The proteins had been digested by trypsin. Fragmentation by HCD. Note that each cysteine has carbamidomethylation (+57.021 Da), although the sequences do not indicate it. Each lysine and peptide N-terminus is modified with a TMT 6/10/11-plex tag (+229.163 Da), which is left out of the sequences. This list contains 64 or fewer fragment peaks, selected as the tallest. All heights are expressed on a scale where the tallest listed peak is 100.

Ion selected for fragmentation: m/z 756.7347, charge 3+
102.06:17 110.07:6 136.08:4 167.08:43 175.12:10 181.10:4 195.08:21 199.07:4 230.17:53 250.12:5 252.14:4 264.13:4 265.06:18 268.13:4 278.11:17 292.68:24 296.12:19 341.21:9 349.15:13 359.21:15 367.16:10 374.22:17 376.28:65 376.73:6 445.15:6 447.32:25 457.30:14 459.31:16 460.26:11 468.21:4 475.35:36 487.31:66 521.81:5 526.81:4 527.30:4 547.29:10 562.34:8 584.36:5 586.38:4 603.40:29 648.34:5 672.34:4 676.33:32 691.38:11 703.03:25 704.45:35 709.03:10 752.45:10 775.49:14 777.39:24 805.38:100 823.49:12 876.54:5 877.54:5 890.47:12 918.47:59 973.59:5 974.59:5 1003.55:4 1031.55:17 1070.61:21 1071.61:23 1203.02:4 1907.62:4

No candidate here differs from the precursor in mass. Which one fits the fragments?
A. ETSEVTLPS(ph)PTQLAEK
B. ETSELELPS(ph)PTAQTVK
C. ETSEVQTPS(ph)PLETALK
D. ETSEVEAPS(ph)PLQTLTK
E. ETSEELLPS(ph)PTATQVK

E
Matched b and y ions: 5 for A, 12 for B, 5 for C, 5 for D and 14 for E.

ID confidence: confident
Explained peaks:
805.38	b5
376.28	y1
918.47	b6
230.17	tag ion
475.35	y2
704.45	y4
676.33	b4
603.40	y3
777.39	a5
265.06	int. PS(ph)
1031.55	b7
102.06	imm(E)
359.21	b1
775.49	y5
890.47	a6
460.26	b2
547.29	b3
974.59	y7 isotope
648.34	a4
877.54	y6 isotope
973.59	y7
521.81	y8-H3PO4++
876.54	y6
1003.55	a7
586.38	y3-NH3